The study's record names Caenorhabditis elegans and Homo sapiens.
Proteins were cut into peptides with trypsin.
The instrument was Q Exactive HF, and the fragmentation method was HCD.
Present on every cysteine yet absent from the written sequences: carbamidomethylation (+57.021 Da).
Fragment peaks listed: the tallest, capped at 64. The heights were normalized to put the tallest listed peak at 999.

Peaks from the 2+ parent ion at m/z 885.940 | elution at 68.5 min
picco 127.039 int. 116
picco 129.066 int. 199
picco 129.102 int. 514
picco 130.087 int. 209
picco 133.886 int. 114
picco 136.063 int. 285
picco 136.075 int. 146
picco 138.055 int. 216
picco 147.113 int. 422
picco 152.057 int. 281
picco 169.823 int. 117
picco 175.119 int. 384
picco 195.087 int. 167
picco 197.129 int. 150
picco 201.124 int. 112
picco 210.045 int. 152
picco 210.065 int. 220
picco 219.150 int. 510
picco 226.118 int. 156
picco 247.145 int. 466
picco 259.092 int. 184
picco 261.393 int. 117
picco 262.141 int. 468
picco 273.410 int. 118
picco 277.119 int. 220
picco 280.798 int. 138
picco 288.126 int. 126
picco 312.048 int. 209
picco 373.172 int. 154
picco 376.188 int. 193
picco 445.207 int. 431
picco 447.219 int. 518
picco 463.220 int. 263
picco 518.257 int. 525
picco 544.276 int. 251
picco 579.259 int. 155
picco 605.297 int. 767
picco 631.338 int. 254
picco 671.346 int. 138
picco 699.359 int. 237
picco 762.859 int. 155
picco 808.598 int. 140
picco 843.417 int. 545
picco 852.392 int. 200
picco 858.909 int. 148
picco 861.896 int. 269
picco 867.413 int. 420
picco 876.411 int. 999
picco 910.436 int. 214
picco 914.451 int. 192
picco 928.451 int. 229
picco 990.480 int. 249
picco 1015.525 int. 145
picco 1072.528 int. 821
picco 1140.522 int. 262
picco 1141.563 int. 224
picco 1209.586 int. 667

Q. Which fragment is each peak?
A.
m/z 147.113: y1 +K
m/z 262.141: y2 +D
m/z 447.219: y4 +GQ
m/z 518.257: y5 +A
m/z 631.338: y6 +I
m/z 843.417: y8 +PD
m/z 914.451: y9 +A
m/z 1072.528: y11 +GT
m/z 1209.586: y12 +H
m/z 605.297: y12^2
m/z 762.859: y15^2 +ESV
m/z 247.145: b2 +VF
m/z 376.188: b3 +E
m/z 463.220: b4 +S
m/z 928.451: b9
m/z 1140.522: b11 +PD
m/z 129.102: y1-H2O
m/z 130.087: y1-NH3
m/z 373.172: y3-NH3
m/z 445.207: b4-H2O
m/z 544.276: b5-H2O
m/z 910.436: b9-H2O
m/z 219.150: a2
m/z 129.066: int(AG)
m/z 195.087: int(HG)
m/z 277.119: int(FE)

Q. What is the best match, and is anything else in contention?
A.
1. VFESVHGTAPDIAGQDK [high]

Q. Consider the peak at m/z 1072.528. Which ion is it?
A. Peak at m/z 1072.528, assigned y11: the last 11 residues (GTAPDIAGQDK), charge 1+.